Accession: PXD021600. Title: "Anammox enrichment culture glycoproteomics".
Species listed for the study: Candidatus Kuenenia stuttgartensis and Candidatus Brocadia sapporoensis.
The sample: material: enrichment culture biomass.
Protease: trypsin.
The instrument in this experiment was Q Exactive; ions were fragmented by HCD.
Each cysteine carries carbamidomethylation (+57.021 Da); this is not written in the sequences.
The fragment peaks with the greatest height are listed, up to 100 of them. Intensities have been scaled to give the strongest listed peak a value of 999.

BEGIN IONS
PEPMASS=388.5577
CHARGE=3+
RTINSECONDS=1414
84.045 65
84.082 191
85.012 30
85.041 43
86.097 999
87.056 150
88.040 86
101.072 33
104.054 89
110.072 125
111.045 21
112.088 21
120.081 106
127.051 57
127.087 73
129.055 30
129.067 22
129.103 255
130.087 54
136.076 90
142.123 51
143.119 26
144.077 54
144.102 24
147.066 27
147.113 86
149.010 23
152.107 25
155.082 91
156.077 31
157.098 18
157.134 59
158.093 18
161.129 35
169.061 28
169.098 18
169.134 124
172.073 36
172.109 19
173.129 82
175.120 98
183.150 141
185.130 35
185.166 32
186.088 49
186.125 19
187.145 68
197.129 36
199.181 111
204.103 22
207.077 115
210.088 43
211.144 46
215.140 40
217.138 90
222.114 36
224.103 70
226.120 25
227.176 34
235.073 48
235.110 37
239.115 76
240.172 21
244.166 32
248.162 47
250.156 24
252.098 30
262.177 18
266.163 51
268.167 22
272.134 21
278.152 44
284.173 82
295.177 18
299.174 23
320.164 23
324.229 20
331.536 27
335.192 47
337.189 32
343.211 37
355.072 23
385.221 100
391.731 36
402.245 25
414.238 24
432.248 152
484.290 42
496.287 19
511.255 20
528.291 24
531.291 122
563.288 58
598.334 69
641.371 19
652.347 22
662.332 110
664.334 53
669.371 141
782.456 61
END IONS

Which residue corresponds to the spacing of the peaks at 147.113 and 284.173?
The distance between the peaks is 137.060, which fits the residue mass of histidine (H), 137.059.

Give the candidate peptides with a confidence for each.
NGPILANVTHK
Estimated probability: 99%
Lower-ranked matches: n/a

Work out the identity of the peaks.
immonium K-NH3	84.082
immonium L/I	86.097
a1	87.056
immonium H	110.072
y1-H2O	129.103
y1-NH3	130.087
a2	144.077
y1	147.113
b2	172.073
b3-NH3	252.098
y2-H2O	266.163
int GPI	268.167
y2	284.173
int LAN	299.174
int PIL	324.229
y9³⁺	331.536
y6²⁺	335.192
y3	385.221
y7²⁺	391.731
y4	484.290
y5	598.334
y6-NH3	652.347
y6	669.371
y7	782.456